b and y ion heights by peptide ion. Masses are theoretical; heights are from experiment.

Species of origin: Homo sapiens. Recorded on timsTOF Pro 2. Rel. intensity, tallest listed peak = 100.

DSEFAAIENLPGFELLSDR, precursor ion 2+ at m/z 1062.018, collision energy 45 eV
479.177	23	b4
550.214	67	b5
621.251	44	b6
734.336	77	b7
936.479	50	y8
1033.531	100	y9
1090.505	23	b10
1389.701	46	y12

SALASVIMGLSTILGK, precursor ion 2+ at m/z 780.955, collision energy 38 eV
204.134	52	y2
272.160	100	b3
343.198	49	b4
529.298	39	b6
618.382	14	y6
788.488	43	y8
919.528	12	y9
1032.612	13	y10

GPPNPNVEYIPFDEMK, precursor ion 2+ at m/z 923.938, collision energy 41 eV
252.134	52	b3
278.153	44	y2
366.177	73	b4
407.196	66	y3
522.223	64	y4
577.273	31	b6
676.341	12	b7
766.344	100	y6
805.384	12	b8
879.428	29	y7
968.447	14	b9
1042.491	14	y8
1081.531	12	b10
1171.534	65	y9
1481.698	26	y12
1569.722	49	b14

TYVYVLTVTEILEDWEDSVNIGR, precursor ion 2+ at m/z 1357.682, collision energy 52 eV
232.140	79	y2
265.118	97	b2
345.224	98	y3
364.187	47	b3
459.267	100	y4
527.250	36	b4
558.336	77	y5
626.318	73	b5
645.368	58	y6
739.403	35	b6
760.395	58	y7
840.450	15	b7
889.437	17	y8
939.519	35	b8
1075.517	17	y9
1190.544	21	y10
1282.693	33	b11
1432.670	17	y12
1545.754	33	y13

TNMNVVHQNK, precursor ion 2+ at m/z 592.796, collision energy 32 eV
216.098	45	b2
347.138	43	b3
389.214	58	y3
461.181	27	b4
526.273	100	y4
560.250	12	b5
625.342	67	y5
659.318	39	b6
724.410	10	y6
838.453	24	y7
969.493	10	y8

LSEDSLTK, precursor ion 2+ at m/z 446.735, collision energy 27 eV
361.245	18	y3
448.277	25	y4
532.225	31	b5
563.304	48	y5
692.346	34	y6
779.378	100	y7

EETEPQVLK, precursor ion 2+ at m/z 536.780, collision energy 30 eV
259.092	13	b2
260.197	8	y2
359.265	20	y3
360.140	9	b3
487.324	15	y4
584.377	100	y5
713.419	24	y6
814.467	48	y7
943.509	19	y8

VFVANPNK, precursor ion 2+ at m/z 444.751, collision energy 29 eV
247.144	17	b2
261.156	13	y2
346.213	4	b3
358.208	100	y3
472.251	21	y4
543.289	40	y5
628.345	2	b6
642.357	45	y6
789.425	38	y7